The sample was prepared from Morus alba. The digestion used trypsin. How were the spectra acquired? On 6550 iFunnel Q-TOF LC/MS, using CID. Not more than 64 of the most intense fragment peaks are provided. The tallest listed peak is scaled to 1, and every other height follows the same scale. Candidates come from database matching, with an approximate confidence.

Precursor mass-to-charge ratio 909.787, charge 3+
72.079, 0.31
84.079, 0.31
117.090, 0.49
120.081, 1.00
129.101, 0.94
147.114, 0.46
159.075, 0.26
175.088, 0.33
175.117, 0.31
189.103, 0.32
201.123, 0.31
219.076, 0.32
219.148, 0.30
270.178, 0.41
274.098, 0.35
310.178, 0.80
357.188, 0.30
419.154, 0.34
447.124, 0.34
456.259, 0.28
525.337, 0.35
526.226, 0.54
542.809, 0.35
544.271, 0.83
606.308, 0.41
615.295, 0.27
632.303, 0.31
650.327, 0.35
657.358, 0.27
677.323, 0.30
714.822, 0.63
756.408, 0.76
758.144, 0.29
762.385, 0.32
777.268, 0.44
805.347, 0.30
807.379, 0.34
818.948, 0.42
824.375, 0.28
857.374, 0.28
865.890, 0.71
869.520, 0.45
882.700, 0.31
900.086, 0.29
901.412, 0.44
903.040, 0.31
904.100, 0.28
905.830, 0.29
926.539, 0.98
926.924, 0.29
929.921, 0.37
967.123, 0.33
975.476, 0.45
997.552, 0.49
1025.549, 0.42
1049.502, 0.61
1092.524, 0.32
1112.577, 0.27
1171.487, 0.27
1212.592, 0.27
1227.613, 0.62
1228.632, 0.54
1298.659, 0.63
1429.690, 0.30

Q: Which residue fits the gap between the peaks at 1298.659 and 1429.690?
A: Gap 131.031: methionine (M), residue mass 131.040.

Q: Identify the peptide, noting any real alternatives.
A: LKDFQFFVGESMADDAGLVLAYYK
Confidence: 0.99
Lower-ranked matches: -

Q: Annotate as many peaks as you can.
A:
147.114  y1
310.178  y2
544.271  y4
657.358  y5
869.520  y7
926.539  y8
997.552  y9
1112.577  y10
1227.613  y11
1025.549  b8
606.308  b10^2+
1298.659  b11
1429.690  b12
865.890  b15^2+
901.412  b16^2+
929.921  b17^2+
1092.524  b20^2+
762.385  b6-NH3
857.374  b15-NH3^2+
904.100  precursor-NH3^3+
72.079  Imm-V
120.081  Imm-F

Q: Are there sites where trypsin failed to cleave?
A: 1 found, after K2.

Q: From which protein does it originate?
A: Translationally-controlled tumor protein homolog (L484_023512, W9RVE9, Morus notabilis), residues 125 to 148.